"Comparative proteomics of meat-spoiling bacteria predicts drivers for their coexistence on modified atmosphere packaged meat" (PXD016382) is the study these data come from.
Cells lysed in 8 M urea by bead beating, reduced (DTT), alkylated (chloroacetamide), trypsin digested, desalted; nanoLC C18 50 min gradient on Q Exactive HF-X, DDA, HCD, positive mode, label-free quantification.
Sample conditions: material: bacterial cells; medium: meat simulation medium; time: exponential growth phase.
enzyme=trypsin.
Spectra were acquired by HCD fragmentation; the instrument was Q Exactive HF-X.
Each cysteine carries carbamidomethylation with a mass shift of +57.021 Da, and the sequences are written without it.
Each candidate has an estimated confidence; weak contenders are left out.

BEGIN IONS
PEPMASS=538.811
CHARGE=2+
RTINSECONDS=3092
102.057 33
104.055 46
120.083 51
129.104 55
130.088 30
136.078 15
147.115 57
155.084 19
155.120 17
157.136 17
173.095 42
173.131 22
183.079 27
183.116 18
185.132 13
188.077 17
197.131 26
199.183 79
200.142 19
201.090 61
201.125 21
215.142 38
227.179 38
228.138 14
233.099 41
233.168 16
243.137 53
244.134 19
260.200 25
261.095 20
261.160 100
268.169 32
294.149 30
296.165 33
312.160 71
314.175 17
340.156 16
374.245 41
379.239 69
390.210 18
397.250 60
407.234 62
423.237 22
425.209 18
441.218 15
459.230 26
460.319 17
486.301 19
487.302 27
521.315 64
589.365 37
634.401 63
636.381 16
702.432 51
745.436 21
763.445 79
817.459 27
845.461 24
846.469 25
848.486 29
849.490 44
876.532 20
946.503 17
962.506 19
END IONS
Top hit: EAIELFINK (confident)
Elemental formula: C50H81N11O15; Calculated monoisotopic mass: 1075.5914 Da; Species: Carnobacterium divergens; Neutral mass: 1075.607 Da; Order not fixed by the main ion series: E1-A2
Fragment annotation: 147.115: y1, 261.160: y2, 374.245: y3, 521.315: y4, 634.401: y5, 763.445: y6, 876.532: y7, 201.090: b2, 314.175: b3, 129.104: y1-H2O, 130.088: y1-NH3, 244.134: y2-NH3, 745.436: y6-H2O, 183.079: b2-H2O, 296.165: b3-H2O, 425.209: b4-H2O, 102.057: a1, 173.095: a2, 390.210: internal ELF, 120.083: Imm-F